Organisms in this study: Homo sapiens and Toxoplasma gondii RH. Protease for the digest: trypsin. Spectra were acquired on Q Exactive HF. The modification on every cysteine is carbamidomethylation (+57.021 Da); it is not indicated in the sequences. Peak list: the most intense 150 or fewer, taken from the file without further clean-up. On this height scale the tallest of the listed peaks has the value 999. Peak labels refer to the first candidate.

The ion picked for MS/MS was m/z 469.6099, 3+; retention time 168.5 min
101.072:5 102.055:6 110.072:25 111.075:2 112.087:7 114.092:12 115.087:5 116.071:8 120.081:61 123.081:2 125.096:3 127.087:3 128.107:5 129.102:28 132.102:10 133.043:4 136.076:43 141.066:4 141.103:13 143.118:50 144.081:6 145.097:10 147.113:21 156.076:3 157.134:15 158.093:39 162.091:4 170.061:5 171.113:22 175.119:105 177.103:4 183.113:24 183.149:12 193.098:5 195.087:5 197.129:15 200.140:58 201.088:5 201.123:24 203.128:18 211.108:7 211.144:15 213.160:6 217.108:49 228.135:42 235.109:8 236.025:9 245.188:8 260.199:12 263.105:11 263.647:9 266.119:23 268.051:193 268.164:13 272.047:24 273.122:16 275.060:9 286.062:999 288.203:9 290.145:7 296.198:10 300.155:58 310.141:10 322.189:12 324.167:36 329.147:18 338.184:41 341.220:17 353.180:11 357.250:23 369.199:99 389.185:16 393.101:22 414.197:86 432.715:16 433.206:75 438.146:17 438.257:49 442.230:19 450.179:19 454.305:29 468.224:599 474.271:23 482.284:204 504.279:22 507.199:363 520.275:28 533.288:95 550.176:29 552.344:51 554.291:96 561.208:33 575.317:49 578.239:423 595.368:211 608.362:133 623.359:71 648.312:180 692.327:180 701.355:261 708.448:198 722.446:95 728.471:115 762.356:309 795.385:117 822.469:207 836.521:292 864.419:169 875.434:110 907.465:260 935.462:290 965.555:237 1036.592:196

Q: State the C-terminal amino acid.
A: The residue is arginine (R).

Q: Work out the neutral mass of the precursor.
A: Using (m/z − 1.00728) × 3, the mass is 1405.808 Da.

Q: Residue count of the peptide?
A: 13 amino acid residues.

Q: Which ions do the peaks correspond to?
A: 175.119 y1+ +R; 369.199 y3+ +GH; 482.284 y4+ +L; 595.368 y5+ +L; 708.448 y6+ +L; 965.555 y8+ +EQ; 1036.592 y9+ +A; 171.113 b2+ +GL; 158.093 y1-NH3+; 474.271 y8-H2O++; 143.118 a2+; 329.147 internal AEQ; 442.230 internal AEQL; 101.072 imm Q; 102.055 imm E; 110.072 imm H; 112.087 imm R-NH3; 111.075 imm H isotope

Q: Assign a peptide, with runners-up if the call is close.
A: {"GLVTAEQLLLGHR": "confident, 99%"}

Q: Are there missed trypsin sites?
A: No site was missed.